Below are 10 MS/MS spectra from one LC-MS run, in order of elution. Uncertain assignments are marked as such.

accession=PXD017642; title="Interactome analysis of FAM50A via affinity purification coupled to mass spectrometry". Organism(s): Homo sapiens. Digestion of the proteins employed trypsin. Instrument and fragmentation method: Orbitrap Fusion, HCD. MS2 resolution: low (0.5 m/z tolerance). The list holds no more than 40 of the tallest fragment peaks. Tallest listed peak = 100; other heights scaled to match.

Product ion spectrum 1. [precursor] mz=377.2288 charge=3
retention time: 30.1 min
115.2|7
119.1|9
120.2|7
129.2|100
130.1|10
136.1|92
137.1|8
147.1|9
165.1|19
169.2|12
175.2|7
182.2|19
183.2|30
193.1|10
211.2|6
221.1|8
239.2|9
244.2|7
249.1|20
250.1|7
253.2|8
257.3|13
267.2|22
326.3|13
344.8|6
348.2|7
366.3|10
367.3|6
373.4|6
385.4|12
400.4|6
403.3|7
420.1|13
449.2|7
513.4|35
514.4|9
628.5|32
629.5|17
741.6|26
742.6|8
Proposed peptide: YKPLDLRPK
Confidence: probable
Explained intensity: 56%; Backbone bonds with an ion: 7 of 8
Fragment assignments:
129.2: y1-H2O
136.1: Y immonium
147.1: y1
244.2: y2
257.3: y4++
400.4: y3
420.1: y7++
513.4: y4
514.4: y4 isotope
628.5: y5
629.5: y5 isotope
741.6: y6
742.6: y6 isotope

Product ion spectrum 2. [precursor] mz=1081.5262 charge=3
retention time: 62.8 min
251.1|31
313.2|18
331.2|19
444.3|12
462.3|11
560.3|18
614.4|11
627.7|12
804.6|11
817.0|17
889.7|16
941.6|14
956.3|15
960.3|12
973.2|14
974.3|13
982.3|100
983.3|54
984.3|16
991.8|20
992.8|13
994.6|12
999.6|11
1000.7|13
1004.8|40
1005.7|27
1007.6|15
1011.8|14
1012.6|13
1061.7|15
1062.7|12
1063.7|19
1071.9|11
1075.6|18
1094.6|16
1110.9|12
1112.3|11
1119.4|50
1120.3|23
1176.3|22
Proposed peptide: ENSMSTLQLNTSSTNHQLPSEHQTILSSR selected as M+2
Confidence: uncertain
Competing matches: ENSMSTLQLNTSSTN(+0.98)HQLPSEHQTILSSR selected as M+1, outside chance
Fragment assignments under the best match:
313.2: b3-H2O
331.2: b3
444.3: y4-H2O or b4-H2O
462.3: y4 or b4
804.6: y7
817.0: y14++
889.7: b24+++
941.6: y8
1004.8: b9
1005.7: b9 isotope
1011.8: y18++
1119.4: y20++

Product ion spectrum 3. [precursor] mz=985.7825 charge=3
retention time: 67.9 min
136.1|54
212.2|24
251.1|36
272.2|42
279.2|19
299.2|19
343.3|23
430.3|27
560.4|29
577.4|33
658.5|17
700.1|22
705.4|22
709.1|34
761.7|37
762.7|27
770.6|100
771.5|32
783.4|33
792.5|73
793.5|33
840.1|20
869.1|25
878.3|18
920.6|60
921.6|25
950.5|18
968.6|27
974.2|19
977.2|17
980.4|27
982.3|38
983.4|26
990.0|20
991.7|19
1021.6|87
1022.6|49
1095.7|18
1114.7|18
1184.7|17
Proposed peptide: GGYDGYR(+14.02)PSFSNTPNSGYTQSQFSAPR
Confidence: favoured
Competing matches: GGYD(+14.02)GYRPSFSNTPNSGYTQSQFSAPR, outside chance
Fragment assignments under the best match:
136.1: Y immonium
272.2: y2
343.3: y3
430.3: y4
560.4: y5-NH3
577.4: y5
658.5: b12++
700.1: b13-H2O++
705.4: y6
709.1: b13++
770.6: y14++
783.4: b7
792.5: y7
793.5: y7 isotope
869.1: y16-H2O++
878.3: y16++
920.6: y8
950.5: b9-NH3
1021.6: y9
1022.6: y9 isotope
1114.7: b10
1184.7: y10

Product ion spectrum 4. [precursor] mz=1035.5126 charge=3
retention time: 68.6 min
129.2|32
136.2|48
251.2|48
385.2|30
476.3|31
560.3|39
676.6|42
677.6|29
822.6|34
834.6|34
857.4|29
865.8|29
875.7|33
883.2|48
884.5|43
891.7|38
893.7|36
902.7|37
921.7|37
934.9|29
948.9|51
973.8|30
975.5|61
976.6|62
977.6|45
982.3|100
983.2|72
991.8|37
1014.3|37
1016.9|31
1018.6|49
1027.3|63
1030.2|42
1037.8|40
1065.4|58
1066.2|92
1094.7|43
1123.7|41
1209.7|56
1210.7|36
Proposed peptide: TGQEYKPGNPPAEIGQNISSNSSASILESK selected as M+1
Confidence: uncertain
Competing matches: TGQEYKPGNPPAEIGQNISSN(+0.98)SSASILESK, outside chance; TGQEYKPGNPPAEIGQN(+0.98)ISSNSSASILESK, outside chance
Fragment assignments under the best match:
129.2: y1-H2O
136.2: Y immonium
476.3: y4
676.6: y6
834.6: y8 or b16++
891.7: b17++
921.7: y9
975.5: b9
991.8: b19++
1016.9: y20++
1065.4: y21++
1209.7: y12
1210.7: y12 isotope

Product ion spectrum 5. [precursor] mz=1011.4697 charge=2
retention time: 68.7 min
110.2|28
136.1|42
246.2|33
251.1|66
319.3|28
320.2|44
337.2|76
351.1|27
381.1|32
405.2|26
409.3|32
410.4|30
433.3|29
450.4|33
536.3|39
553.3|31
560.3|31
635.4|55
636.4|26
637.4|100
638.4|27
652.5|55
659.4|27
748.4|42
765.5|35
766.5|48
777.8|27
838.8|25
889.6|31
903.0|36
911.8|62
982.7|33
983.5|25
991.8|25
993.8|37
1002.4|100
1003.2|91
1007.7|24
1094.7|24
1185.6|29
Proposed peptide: QAHLCVLASNCDEPMYVK selected as M+1
Confidence: probable
Fragment assignments:
110.2: H immonium
136.1: Y immonium
246.2: y2
319.3: b3-H2O
320.2: b3-NH3
337.2: b3
409.3: y3
433.3: b4-NH3
450.4: b4
536.3: b5-NH3
553.3: b5
635.4: b6-NH3
636.4: b6-NH3 isotope
637.4: y5
638.4: y5 isotope
652.5: b6
748.4: b7-NH3 or y6-H2O
765.5: b7
766.5: y6
911.8: y16++
1002.4: precursor-H2O++
1185.6: y10

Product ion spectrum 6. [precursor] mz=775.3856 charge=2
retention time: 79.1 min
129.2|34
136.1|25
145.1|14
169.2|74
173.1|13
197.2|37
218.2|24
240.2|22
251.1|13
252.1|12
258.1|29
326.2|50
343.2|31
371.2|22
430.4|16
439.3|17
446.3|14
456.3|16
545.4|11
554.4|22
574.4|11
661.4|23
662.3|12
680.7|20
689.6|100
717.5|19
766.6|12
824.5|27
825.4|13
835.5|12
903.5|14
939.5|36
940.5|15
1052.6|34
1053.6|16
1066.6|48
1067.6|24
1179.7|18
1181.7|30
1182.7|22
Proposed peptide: GPCIIYNEDN[+0.9840]GIIK
Confidence: probable
Fragment assignments:
129.2: y1-H2O
136.1: Y immonium
240.2: b3-H2O
258.1: b3
343.2: a4
371.2: b4
430.4: y4
456.3: a5
545.4: y5
689.6: y12-H2O++
766.6: precursor-H2O++
903.5: y8
1066.6: y9
1067.6: y9 isotope
1179.7: y10

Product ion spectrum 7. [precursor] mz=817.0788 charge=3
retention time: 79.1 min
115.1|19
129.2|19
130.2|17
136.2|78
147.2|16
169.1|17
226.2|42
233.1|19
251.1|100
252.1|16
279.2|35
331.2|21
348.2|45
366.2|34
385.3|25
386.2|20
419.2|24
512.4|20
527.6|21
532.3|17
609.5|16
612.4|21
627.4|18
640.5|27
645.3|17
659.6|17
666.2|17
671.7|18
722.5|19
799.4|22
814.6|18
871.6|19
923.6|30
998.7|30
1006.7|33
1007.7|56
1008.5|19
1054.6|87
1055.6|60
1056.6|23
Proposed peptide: unknown

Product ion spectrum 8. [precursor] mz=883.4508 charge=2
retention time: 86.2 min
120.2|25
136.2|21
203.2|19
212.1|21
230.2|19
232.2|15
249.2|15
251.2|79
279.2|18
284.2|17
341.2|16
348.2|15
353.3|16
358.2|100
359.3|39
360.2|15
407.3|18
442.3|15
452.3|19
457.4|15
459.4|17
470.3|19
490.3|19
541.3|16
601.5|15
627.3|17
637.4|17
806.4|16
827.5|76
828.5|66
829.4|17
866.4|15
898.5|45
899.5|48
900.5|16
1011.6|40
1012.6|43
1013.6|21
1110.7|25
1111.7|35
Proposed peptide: FMQTFVLAPEGSVPNK selected as M+1
Confidence: probable
Explained intensity: 46%; Backbone bonds with an ion: 9 of 15
Fragment assignments:
251.2: a2
279.2: b2
341.2: y3-NH3
358.2: y3
407.3: b3
457.4: y4
490.3: b4-H2O
601.5: y6
627.3: a5
637.4: b5-H2O
827.5: y8
898.5: y9
1011.6: y10
1110.7: y11

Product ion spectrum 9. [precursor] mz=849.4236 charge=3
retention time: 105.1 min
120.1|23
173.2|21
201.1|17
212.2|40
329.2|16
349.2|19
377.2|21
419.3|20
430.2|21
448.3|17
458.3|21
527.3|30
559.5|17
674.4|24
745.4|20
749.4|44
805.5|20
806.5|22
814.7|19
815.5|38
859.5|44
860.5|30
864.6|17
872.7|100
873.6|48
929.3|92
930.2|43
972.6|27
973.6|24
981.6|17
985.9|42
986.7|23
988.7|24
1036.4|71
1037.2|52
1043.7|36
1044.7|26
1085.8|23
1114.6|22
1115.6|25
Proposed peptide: GTAFVTLLN(+0.98)GEQAEAAINAFHQSR
Confidence: probable
Competing matches: GTAFVTLLNGEQ(+0.98)AEAAINAFHQSR, outside chance
Explained intensity: 60%; Backbone bonds with an ion: 12 of 23
Fragment assignments under the best match:
120.1: F immonium
212.2: b3-H2O
349.2: a4
377.2: b4
430.2: y7++
448.3: a5
458.3: b5-H2O
527.3: y4
674.4: y5
745.4: y6
859.5: y7
860.5: y7 isotope
872.7: y16++
929.3: y17++
972.6: y8
985.9: y18++
1036.4: y19++
1043.7: y9
1044.7: y9 isotope
1085.8: y20++
1114.6: y10

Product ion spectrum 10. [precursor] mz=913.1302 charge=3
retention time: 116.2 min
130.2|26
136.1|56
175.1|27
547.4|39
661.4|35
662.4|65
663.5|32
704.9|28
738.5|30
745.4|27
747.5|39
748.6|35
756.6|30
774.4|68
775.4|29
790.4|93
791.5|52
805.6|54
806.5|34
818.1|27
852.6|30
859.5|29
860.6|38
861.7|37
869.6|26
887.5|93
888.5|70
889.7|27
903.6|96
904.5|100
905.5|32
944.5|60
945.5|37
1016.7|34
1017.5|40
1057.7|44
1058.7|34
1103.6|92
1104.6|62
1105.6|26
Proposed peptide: RNDFQLIGIQ(+0.98)DGYLSLLQDSGEVR
Confidence: uncertain
Competing matches: RNDFQLIGIQDGYLSLLQ(+0.98)DSGEVR, outside chance; RNDFQLIGIQDGYLSLLQDSGEVR selected as M+1, outside chance
Fragment assignments under the best match:
136.1: Y immonium
175.1: y1
547.4: y5
661.4: b5
662.4: y6
663.5: y6 isotope
756.6: b6-H2O
774.4: b6
775.4: b6 isotope
790.4: y7
791.5: y7 isotope
818.1: b14++
852.6: b15-H2O++
859.5: a7
869.6: b7-H2O
887.5: b7
903.6: y8
944.5: b8
945.5: b8 isotope
1016.7: y9
1057.7: b9
1058.7: b9 isotope
1103.6: y10
1104.6: y10 isotope